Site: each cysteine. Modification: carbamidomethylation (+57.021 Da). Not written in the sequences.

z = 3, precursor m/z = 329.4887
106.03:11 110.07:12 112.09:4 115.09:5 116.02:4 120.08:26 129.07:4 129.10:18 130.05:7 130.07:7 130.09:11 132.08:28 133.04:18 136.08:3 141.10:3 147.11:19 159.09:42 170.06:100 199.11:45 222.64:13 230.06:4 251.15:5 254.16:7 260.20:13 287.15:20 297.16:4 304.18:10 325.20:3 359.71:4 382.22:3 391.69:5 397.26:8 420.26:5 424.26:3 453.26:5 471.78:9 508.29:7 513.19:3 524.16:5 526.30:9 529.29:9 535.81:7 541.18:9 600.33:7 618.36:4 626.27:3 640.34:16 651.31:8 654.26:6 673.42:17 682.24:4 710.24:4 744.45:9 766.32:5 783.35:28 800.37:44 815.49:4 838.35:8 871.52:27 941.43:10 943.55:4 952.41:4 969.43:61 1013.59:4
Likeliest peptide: WCNEHLK - 0.99
PTMs: only the fixed ones
Formula: C43H63N13O12S
Mass error: +0.3 ppm
Explained intensity: 32%
Precursor neutral mass: 985.444 Da
Peaks accounted for: 110.07 = Imm-H, 129.10 = y1-H2O, 130.09 = y1-NH3, 133.04 = Imm-C(cam), 147.11 = y1, 159.09 = Imm-W, 260.20 = y2, 391.69 = y6-H2O^2, 397.26 = y3, 508.29 = y4-H2O, 526.30 = y4, 541.18 = int(CNEH), 640.34 = y5, 710.24 = b5-NH3, 783.35 = y6-NH3, 800.37 = y6

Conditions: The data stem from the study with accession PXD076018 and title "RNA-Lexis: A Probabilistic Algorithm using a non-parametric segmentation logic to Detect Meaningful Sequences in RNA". Sample source (organism): Homo sapiens. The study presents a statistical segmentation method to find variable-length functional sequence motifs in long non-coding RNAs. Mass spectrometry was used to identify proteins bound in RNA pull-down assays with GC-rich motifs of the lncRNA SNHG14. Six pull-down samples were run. Protein digestion was performed with trypsin. The data come from Orbitrap Exploris 480. Peaks come from MaxQuant's processed lists, in which most multiply charged fragments are given as 1+.